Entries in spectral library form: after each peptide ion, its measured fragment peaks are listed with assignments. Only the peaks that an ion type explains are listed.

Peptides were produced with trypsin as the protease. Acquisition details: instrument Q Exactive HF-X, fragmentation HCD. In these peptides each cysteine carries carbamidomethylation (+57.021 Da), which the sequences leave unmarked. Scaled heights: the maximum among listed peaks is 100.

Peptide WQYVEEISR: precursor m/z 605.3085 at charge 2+
(136.0776 : 27) imm. Y
(159.0938 : 79) imm. W
(175.1217 : 10) y1
(244.1323 : 5) y4-17(2+)
(287.1537 : 6) a2
(298.1224 : 36) b2-17
(315.1493 : 33) b2
(375.2420 : 7) y3
(478.2153 : 7) b3
(503.2629 : 10) y8-18(2+)
(504.2849 : 10) y4
(633.3286 : 24) y5
(732.3995 : 31) y6
(895.4636 : 100) y7
(1006.4976 : 36) y8-17
(1023.5237 : 13) y8
P(correct): 99%

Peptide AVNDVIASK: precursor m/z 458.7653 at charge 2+
(129.1045 : 3) y1-18
(130.0884 : 1) y1-17
(143.1199 : 100) a2
(147.1147 : 5) y1
(171.1151 : 27) b2
(214.1219 : 2) VN internal
(215.1051 : 1) DV internal
(216.1377 : 2) y2-18
(230.0804 : 7) ND internal
(234.1479 : 9) y2
(285.1593 : 2) b3
(287.1745 : 1) y3-18
(305.1861 : 20) y3
(328.1912 : 1) DVI internal
(329.1499 : 20) VND internal
(373.7142 : 1) y7(2+)
(400.1896 : 5) b4
(418.2714 : 17) y4
(442.2351 : 7) NDVI internal
(517.3413 : 11) y5
(632.3696 : 10) y6
(728.4022 : 2) y7-18
(729.3851 : 6) y7-17
(746.4137 : 58) y7
(845.4884 : 2) y8
P(correct): 99%

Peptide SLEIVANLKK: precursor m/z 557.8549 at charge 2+
(129.1041 : 48) y1-18
(130.0880 : 15) y1-17
(147.1148 : 45) y1
(173.1308 : 100) a2
(201.1259 : 55) b2
(330.1701 : 33) b3
(448.7880 : 14) y8-18(2+)
(573.3813 : 21) y5
(672.4508 : 36) y6
(785.5361 : 24) y7
(914.5791 : 34) y8
P(correct): 99%

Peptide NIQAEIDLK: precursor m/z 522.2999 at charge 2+
(101.0727 : 10) imm. Q
(129.1041 : 41) y1-18
(130.0880 : 11) y1-17
(147.1148 : 21) y1
(200.1421 : 100) a2
(228.1373 : 19) b2
(260.2001 : 25) y2
(356.1974 : 6) b3
(375.2271 : 10) y3
(488.3174 : 8) y4
(539.2495 : 6) b5-17
(617.3576 : 6) y5
(688.3980 : 23) y6
(798.4509 : 11) y7-18
(799.4330 : 31) y7-17
(816.4583 : 27) y7
P(correct): 99%

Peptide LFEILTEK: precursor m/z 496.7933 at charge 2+
(102.0568 : 3) imm. E
(120.0826 : 79) imm. F
(129.1041 : 11) y1-18
(130.0880 : 7) y1-17
(147.1145 : 14) y1
(197.1314 : 5) LT-18 internal
(199.1827 : 7) IL-28 internal
(215.1412 : 7) LT internal
(227.1786 : 7) IL internal
(233.1680 : 100) a2
(243.1368 : 7) EI internal
(249.1276 : 6) FE-28 internal
(258.1479 : 6) y2-18
(261.1632 : 26) b2
(276.1601 : 9) y2
(277.1214 : 11) FE internal
(356.2216 : 4) EIL internal
(377.2075 : 31) y3
(390.2083 : 12) b3
(440.2502 : 4) y7(2+)
(457.2722 : 3) EILT internal
(490.2935 : 22) y4
(603.3784 : 27) y5
(714.4131 : 14) y6-18
(732.4234 : 81) y6
(879.4939 : 40) y7
P(correct): 99%